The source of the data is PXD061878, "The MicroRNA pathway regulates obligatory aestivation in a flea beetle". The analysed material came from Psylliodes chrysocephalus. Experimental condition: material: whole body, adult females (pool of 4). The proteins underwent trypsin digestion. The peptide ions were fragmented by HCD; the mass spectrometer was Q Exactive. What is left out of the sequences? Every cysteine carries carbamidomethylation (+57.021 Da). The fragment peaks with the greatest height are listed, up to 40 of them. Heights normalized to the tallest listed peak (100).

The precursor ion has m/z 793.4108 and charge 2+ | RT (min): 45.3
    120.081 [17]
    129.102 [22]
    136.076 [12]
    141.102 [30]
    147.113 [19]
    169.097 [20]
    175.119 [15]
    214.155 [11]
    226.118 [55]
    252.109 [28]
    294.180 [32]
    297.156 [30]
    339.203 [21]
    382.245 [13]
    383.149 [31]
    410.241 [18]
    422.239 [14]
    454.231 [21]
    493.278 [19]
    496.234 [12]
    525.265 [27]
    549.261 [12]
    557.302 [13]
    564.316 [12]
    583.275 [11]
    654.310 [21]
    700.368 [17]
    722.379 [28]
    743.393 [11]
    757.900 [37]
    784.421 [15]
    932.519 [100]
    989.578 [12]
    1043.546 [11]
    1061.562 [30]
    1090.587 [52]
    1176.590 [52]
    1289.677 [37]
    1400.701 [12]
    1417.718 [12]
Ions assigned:
147.113  y1+ +K
294.180  y2+ +F
422.239  y3+ +Q
493.278  y4+ +A
564.316  y5+ +A
722.379  y7+ +GT
932.519  y9+ +PL
1061.562  y10+ +E
1176.590  y11+ +D
1289.677  y12+ +L
1417.718  y13+ +Q
757.900  y14++ +P
169.097  b2+ +AP
297.156  b3+ +Q
410.241  b4+ +L
525.265  b5+ +D
654.310  b6+ +E
129.102  y1-H2O+
1043.546  y10-H2O+
1400.701  y13-NH3+
700.368  y13-H2O++
141.102  a2+
382.245  a4+
784.421  precursor-H2O++
226.118  int(PQ)
339.203  int(PQL)
454.231  int(PQLD)
583.275  int(PQLDE)
120.081  F immonium
Rank 1: APQLDEPLGTAAQFK (prob. 0.90)
Modifications: none | Molecular formula: C71H112N18O23 | Calculated monoisotopic mass: 1584.8148 Da | Matched intensity: 78% | Cleavages seen: 12 of 14